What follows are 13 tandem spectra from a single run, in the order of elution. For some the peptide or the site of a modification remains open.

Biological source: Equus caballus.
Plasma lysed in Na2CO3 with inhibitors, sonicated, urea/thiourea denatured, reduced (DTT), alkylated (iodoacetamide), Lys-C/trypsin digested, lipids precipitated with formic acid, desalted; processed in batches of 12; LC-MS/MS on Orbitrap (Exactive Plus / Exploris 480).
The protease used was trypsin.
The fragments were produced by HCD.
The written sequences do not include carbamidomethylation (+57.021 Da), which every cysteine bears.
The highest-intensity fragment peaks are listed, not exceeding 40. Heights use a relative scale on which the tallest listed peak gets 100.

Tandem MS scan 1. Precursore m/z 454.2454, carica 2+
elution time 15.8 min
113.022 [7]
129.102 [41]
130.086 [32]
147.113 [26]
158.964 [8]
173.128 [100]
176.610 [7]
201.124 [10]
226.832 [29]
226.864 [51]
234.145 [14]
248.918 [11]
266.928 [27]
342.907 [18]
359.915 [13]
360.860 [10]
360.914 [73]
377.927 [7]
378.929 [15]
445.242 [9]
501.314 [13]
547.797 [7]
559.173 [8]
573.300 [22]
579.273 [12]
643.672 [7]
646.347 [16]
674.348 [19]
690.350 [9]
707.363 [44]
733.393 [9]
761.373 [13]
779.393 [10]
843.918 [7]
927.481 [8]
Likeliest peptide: SITRDTSK (confidence 0.95)
PTMs: none; Elemental formula: C36H66N12O15; Backbone bonds with an ion: 4 of 7; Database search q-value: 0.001; Stretches of unproven order: S1-I2, T3-D5
Peak labels:
a2: 173.128
y6: 707.363
y1-H2O: 129.102
y1-NH3: 130.086
y1: 147.113
b5: 573.300
b6: 674.348
y2: 234.145
b7: 761.373
b2: 201.124
parent-H2O^2+: 445.242

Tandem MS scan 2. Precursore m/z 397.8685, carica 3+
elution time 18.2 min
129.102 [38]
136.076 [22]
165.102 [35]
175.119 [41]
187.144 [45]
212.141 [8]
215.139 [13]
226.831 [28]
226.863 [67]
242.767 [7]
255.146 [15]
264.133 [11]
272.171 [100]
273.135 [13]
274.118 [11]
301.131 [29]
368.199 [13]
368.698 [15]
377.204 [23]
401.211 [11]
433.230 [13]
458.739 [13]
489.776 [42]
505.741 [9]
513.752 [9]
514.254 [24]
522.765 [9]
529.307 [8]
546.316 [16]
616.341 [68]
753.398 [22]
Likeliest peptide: FQYHSKEPR (confidence 0.99)
PTMs: none; Elemental formula: C54H78N16O15; Backbone bonds with an ion: 8 of 8; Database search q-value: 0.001; Source protein: Plasminogen (PLG, A0A9L0SQ87); Position in protein: 131-139; Taxon: Equus caballus; Stretches of unproven order: none
Peak labels:
y2: 272.171
y5: 616.341
y1: 175.119
internal YH: 301.131
y8-NH3^2+: 514.254
y6^2+: 377.204
Imm-Y: 136.076
y6: 753.398
y2-NH3: 255.146
y6-H2O^2+: 368.199
internal YH-CO: 273.135
y7^2+: 458.739
y3: 401.211
y8^2+: 522.765
y8-H2O^2+: 513.752
y4: 529.307

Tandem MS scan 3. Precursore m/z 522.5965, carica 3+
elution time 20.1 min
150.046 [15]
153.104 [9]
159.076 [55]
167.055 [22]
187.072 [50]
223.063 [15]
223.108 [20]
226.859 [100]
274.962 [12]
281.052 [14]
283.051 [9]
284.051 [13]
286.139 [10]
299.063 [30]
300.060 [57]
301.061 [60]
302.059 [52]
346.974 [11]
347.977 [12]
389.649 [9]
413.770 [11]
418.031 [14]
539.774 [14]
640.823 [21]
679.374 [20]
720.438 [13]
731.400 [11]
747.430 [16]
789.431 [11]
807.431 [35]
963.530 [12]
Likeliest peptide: DAVTTDGVQTTRSSK (confidence 0.90)
PTMs: none; Elemental formula: C62H108N20O27; Backbone bonds with an ion: 6 of 14; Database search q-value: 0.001; Stretches of unproven order: D1-A2, G7-V8, T10-K15
Peak labels:
a2: 159.076
b2: 187.072
y7: 807.431
y12^2+: 640.823
y6: 679.374
y10^2+: 539.774
y9: 963.530
y7-H2O: 789.431
b3: 286.139

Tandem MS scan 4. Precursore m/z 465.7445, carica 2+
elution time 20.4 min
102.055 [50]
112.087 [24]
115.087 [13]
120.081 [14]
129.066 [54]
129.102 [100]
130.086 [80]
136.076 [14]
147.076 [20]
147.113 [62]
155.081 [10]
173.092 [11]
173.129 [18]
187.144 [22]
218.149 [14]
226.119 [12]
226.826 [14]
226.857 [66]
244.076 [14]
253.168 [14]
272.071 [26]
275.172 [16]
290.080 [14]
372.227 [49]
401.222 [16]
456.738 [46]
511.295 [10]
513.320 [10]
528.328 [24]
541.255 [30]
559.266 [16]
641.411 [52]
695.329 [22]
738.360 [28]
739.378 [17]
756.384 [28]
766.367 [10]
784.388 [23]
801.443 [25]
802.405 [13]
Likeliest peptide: ECLRPGAK (confidence 0.99)
PTMs: only the fixed ones; Elemental formula: C38H67N13O12S; Backbone bonds with an ion: 7 of 7; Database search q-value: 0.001; Source protein: Complement factor I (CFI, A0A9L0RE17); Position in protein: 152-159; Taxon: Equus caballus; Stretches of unproven order: none
Peak labels:
y1-H2O: 129.102
y1-NH3: 130.086
y1: 147.113
internal GA: 129.066
y6: 641.411
a1: 102.055
y4: 372.227
parent-H2O^2+: 456.738
b4-H2O: 541.255
a7: 756.384
b2-H2O: 272.071
y7: 801.443
Imm-R-NH3: 112.087
y5: 528.328
b7: 784.388
b6-H2O: 695.329
y3: 275.172
y7^2+: 401.222
b4: 559.266
b2: 290.080
y2: 218.149
internal PGA: 226.119
b7-H2O: 766.367
internal PG: 155.081
y5-NH3: 511.295

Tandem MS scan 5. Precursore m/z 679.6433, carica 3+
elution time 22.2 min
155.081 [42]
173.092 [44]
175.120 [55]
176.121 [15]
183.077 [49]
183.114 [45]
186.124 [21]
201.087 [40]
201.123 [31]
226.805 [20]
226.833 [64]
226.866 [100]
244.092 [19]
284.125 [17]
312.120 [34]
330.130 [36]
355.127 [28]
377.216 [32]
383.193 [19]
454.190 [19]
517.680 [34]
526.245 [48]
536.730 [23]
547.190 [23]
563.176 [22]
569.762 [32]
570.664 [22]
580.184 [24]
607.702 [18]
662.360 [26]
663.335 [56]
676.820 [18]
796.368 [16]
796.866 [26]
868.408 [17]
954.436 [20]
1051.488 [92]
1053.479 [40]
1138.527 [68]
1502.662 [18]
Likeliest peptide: EAEVQENVSPSCSKDTTR (confidence 0.90)
PTMs: only the fixed ones; Elemental formula: C80H133N25O35S; Backbone bonds with an ion: 7 of 17; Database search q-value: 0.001; Source protein: Apolipoprotein B (APOB, A0A3Q2HRX3); Position in protein: 23-40; Taxon: Equus caballus; Stretches of unproven order: E1-A2, V4-V8, S11-D15
Peak labels:
y9: 1051.488
y10: 1138.527
y1: 175.120
b2-H2O: 183.077
y9^2+: 526.245
a2: 173.092
b2: 201.087
b3: 330.130
b3-H2O: 312.120
y3: 377.216
y10^2+: 569.762
y14-NH3^2+ isotope: 796.866
y8: 954.436
internal EN: 244.092
y14-NH3^2+: 796.368
y1 isotope: 176.121

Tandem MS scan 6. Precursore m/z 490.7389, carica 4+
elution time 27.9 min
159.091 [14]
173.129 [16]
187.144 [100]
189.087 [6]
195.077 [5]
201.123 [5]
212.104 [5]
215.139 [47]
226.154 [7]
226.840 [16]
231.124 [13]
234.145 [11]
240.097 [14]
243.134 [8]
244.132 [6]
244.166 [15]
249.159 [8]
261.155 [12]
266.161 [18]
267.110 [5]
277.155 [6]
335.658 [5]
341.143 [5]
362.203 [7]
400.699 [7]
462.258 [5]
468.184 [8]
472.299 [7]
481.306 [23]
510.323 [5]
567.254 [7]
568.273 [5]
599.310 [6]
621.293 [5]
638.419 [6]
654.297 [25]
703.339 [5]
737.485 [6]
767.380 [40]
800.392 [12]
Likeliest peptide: EQTVRWCTVSNHEVSK (confidence 0.70); or none of these (confidence 0.30)
Peak labels:
b2-H2O: 240.097
Imm-W: 159.091
b6: 800.392
y2: 234.145
b6^2+: 400.699
y5: 599.310
b3-H2O: 341.143
y14^3+: 568.273
y4: 462.258

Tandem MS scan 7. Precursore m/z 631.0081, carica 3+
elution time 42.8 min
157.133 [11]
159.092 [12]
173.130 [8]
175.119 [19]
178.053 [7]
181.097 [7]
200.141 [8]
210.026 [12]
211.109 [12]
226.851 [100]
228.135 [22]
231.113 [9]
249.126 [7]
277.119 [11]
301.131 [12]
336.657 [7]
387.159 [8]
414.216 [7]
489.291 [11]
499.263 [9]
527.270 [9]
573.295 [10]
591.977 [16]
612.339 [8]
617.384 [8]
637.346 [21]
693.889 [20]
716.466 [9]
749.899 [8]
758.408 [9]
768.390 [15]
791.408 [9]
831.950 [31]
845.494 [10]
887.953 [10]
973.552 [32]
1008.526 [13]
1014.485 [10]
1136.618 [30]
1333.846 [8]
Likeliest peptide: VQFELHYQEVKWRK at M+1 (confidence 0.99)
PTMs: none; Elemental formula: C89H132N24O22; Backbone bonds with an ion: 10 of 13; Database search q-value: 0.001; Source protein: Inter-alpha-trypsin inhibitor heavy chain 2 (ITIH2, F7DAF6); Position in protein: 177-190; Taxon: Equus caballus; Stretches of unproven order: V1-Q2, W12-K14
Peak labels:
y7: 973.552
y12^2+: 831.950
y8: 1136.618
b2: 228.135
y9^2+: 637.346
y10^2+: 693.889
Imm-W: 159.092
b2-NH3: 211.109
internal HY: 301.131
y3: 489.291
internal FE: 277.119
y6: 845.494
y11^2+: 758.408
y5: 716.466
y11-NH3^2+: 749.899
y4: 617.384
a2: 200.141
internal LHY: 414.216

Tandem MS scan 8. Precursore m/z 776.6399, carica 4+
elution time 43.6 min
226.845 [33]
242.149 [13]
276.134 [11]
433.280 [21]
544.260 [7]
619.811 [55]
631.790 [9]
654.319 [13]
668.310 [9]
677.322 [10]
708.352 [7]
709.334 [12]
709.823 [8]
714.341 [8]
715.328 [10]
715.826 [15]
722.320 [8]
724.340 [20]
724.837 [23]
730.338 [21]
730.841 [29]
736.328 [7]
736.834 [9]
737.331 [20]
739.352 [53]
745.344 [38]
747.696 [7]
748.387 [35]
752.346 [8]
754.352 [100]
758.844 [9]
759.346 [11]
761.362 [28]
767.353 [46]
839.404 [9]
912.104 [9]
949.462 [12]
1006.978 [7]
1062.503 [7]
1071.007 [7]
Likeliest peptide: AGLQAFFQVQDCNKPSSEDDIRGKHVR at M+1 (confidence 0.60); or none of these (confidence 0.40)
Peak labels:
y13^2+: 748.387
y7^2+: 433.280
b3: 242.149
y16^2+: 949.462
y18^3+: 714.341
y18^2+: 1071.007
y18-NH3^2+: 1062.503
y17^2+: 1006.978

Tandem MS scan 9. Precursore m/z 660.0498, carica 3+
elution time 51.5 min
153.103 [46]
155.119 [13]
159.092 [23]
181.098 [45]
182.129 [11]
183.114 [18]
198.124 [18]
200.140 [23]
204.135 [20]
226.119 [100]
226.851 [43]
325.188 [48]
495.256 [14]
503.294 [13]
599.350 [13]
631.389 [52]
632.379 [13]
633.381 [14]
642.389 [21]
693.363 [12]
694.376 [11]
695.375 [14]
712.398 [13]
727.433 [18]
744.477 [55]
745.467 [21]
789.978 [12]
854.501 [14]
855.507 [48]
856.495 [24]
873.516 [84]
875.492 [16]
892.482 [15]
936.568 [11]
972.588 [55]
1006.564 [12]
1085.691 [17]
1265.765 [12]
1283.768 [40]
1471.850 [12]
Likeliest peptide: KAPQ[Ammonia-loss]VSTPTLVEIGRTLGK (confidence 0.40); or none of these (confidence 0.60)
Peak labels:
y8: 873.516
y9: 972.588
y7: 744.477
y6: 631.389
y8-H2O: 855.507
y12: 1283.768
y8-NH3: 856.495
b2: 200.140
y12^2+: 642.389
y2: 204.135
b2-NH3: 183.114
y12-H2O^2+: 633.381
b7: 695.375
y12-H2O: 1265.765
y14: 1471.850
b10: 1006.564
b14-NH3^2+: 694.376
b2-H2O: 182.129

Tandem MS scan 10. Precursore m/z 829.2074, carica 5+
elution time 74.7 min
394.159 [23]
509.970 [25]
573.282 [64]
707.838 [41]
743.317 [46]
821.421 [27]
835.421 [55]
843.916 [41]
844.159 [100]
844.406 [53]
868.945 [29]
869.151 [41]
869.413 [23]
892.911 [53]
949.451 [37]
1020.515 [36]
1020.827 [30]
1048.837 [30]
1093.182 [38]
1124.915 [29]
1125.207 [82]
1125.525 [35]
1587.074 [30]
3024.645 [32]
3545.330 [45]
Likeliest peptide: GEQELLVPMSSAYPDRVSFHLDALAPGDGGLYTCRYR at M+1 (confidence 0.60); or none of these (confidence 0.40)
Peak labels:
y9^2+: 573.282
y15^2+: 835.421
y16^2+: 892.911
y12^2+: 707.838
y17^2+: 949.451
y28^3+: 1048.837

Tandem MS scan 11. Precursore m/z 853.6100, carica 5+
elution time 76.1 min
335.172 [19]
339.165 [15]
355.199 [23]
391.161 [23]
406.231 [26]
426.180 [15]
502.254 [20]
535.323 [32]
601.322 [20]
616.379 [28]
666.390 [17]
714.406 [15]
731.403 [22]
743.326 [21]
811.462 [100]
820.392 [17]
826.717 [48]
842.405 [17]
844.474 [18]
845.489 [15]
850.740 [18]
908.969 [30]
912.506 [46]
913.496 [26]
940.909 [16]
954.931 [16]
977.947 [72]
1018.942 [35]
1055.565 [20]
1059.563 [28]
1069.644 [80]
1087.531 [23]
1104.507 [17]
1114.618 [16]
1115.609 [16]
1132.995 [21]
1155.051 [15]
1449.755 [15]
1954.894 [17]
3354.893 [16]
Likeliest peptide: IAKTYEATLEKCCAEADPPACYATVFDQFTPLVEEPK at M+1 (confidence 0.90)
PTMs: only the fixed ones; Elemental formula: C189H288N44O62S3; Backbone bonds with an ion: 9 of 36; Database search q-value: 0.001; Source protein: Albumin (ALB, A0A3Q2I2E9); Position in protein: 409-445; Taxon: Equus caballus; Stretches of unproven order: I1-A14, E15-D17, P18-V25, F26-Q28, E34-K37
Peak labels:
y7: 811.462
b17^2+: 977.947
y8: 912.506
y9: 1059.563
y7^2+: 406.231
internal FDQ: 391.161
y3-H2O: 355.199
y5: 601.322
y4: 502.254
b14^2+: 820.392
b17: 1954.894
y12: 1449.755
y20^2+: 1155.051
internal PPAC: 426.180
y6: 714.406

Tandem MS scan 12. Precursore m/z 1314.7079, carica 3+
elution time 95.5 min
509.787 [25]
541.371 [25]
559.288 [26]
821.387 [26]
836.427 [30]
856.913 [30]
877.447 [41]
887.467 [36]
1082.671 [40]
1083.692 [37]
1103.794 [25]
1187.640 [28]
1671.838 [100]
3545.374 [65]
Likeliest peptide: LKVSLLSDLLPADFKSQLQTAPPEWTALTEIQQMK at M+2 (confidence 0.45); or LKVSLLSDLLPADFKSQLQ[Deamidated]TAPPEWTALTEIQQMK at M+1 (confidence 0.05); or LKVSLLSDLLPADFKSQ[Deamidated]LQTAPPEWTALTEIQQMK at M+1 (confidence 0.05); or none of these (confidence 0.45)
Peak labels (first sequence):
y14: 1671.838
y7: 877.447
b10: 1082.671
y14^2+: 836.427
internal PADFK: 559.288
b5: 541.371

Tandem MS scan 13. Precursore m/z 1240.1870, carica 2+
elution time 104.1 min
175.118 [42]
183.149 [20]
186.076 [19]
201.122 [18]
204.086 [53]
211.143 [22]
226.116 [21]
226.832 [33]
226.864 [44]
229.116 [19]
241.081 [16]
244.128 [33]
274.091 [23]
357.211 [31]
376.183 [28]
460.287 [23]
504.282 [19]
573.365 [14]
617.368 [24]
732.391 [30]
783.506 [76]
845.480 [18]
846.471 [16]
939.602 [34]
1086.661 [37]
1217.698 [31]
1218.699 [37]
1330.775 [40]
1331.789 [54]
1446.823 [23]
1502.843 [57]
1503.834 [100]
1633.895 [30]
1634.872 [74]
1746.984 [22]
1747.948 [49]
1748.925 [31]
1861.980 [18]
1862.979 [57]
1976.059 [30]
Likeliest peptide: KDLFLDLMGDLMFGVPIITLAR at M+1 (confidence 0.99)
PTMs: none; Elemental formula: C115H188N26O30S2; Backbone bonds with an ion: 15 of 21; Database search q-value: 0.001; Source protein: Carboxylic ester hydrolase (LOC100050685, A0A9L0SFT5); Position in protein: 400-421; Taxon: Equus caballus; Stretches of unproven order: K1-D2, G9-D10, G14-V15, P16-I17, T19-A21
Peak labels:
y14 isotope: 1503.834
y7: 783.506
y14: 1502.843
y17 isotope: 1862.979
y12 isotope: 1331.789
y1: 175.118
y12: 1330.775
y11 isotope: 1218.699
y10: 1086.661
y9: 939.602
b2: 244.128
y11: 1217.698
b3: 357.211
b6: 732.391
y15: 1633.895
internal DLF: 376.183
b5: 617.368
y4: 460.287
internal PI: 211.143
y16: 1746.984
b2-H2O: 226.116
internal PI-CO: 183.149
internal DL: 229.116
b4: 504.282
internal DL-CO: 201.122
b7: 845.480
y17: 1861.980
y5: 573.365